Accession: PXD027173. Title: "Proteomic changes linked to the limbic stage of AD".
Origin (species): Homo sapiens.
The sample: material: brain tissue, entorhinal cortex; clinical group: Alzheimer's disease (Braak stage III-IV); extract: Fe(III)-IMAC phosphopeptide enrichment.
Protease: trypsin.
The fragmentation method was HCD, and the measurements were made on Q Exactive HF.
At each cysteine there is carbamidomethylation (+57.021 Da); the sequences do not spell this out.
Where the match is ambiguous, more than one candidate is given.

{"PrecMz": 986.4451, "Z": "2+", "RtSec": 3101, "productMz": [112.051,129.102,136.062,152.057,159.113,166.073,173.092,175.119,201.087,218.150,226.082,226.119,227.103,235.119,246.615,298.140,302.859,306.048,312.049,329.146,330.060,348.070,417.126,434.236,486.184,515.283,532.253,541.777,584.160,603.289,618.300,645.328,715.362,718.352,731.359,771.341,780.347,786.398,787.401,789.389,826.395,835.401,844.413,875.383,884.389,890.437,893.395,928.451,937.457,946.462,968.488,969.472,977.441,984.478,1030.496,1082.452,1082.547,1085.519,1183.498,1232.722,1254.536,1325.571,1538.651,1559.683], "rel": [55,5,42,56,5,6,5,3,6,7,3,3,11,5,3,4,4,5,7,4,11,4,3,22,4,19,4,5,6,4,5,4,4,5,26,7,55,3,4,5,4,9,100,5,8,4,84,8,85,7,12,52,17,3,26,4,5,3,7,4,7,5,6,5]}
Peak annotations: [(175.12, "y(1)"), (434.24, "y(4)"), (844.41, "y(8)"), (1082.45, "y(10)"), (1183.50, "y(11)"), (1254.54, "y(12)"), (1325.57, "y(13)"), (1559.68, "y(15)"), (780.35, "y(15)^2"), (893.40, "y(17)^2"), (718.35, "b(7)"), (789.39, "b(8)"), (890.44, "b(9)"), (1538.65, "b(15)"), (984.48, "y(10)-H3PO4"), (1085.52, "y(11)-H3PO4"), (731.36, "y(15)-H3PO4^2"), (771.34, "y(15)-H2O^2"), (884.39, "y(17)-H2O^2"), (1030.50, "b(11)-H3PO4"), (159.11, "a(2)"), (937.46, "p-H3PO4^2"), (977.44, "p-H2O^2"), (173.09, "AT internal"), (227.10, "PE internal"), (235.12, "PH internal"), (532.25, "PEPHA internal"), (603.29, "PEPHAA internal")]
Candidate: SVPEPHAATAS[+79.9663]PPTDGTTR - secure
Molecular formula: C79H127N24O33P | Mass error: +1.1 ppm | Share of listed intensity explained: 57% | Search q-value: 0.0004 | From protein: Microtubule-associated protein 1A (MAP1A, P78559) | Cleavage: one end was not made by the enzyme | Residues whose order the peaks leave open: S1-V2, P3-E4, P5-H6, A10-S11, P12-D15, G16-T18